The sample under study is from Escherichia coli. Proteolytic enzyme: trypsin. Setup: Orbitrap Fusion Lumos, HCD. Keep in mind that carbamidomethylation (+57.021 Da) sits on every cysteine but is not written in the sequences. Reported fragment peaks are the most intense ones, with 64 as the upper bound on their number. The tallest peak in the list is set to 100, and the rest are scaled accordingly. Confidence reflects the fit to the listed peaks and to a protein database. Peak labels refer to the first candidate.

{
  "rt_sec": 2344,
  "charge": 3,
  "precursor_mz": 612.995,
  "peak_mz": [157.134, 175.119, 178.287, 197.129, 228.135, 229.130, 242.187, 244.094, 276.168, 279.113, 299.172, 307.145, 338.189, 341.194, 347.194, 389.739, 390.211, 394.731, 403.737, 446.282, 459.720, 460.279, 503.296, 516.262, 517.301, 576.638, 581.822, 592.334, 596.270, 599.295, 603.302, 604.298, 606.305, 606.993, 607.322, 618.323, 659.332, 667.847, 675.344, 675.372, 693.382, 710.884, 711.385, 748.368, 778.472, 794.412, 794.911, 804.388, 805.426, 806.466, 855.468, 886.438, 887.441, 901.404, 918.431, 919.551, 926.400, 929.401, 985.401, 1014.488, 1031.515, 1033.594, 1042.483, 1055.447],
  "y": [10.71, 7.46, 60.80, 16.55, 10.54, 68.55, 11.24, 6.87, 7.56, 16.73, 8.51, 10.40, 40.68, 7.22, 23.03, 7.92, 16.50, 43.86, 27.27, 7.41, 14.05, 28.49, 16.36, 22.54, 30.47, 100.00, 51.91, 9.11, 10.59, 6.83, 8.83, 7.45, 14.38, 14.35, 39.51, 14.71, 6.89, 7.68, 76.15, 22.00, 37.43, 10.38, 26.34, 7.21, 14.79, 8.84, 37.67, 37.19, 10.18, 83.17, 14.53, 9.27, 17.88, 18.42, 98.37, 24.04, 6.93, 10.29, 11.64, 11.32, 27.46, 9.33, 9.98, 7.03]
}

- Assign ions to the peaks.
  y1+ (175.119), y2+ (276.168), y3+ (390.211), y4+ (503.296), y5+ (618.323), y6+ (675.344), y7+ (804.388), y8+ (918.431), y8++ (459.720), y9+ (1031.515), y9++ (516.262), b5+ (592.334), b6+ (693.382), b6++ (347.194), b7+ (806.466), b7++ (403.737), b8+ (919.551), b8++ (460.279), b9+ (1033.594), b9++ (517.301), b10++ (581.822), b12++ (667.847), y8-NH3+ (901.404), y9-NH3+ (1014.488), b6-H2O+ (675.372), b6-H2O++ (338.189), b7-H2O++ (394.731), b12-NH3++ (659.332), a7+ (778.472), prec-H2O+++ (606.993), prec-NH3+++ (607.322), internal-LN (228.135), internal-NE (244.094), internal-LNA (299.172)

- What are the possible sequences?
  RHLNATIINEGDINTR
Probability: 99%

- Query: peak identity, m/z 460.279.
  The peak at m/z 460.279 is assigned to b8++, which represents the first 8 residues (RHLNATII), charge 2+.

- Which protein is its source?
  Phosphate acetyltransferase (pta, P0A9M8), residues 237 to 252.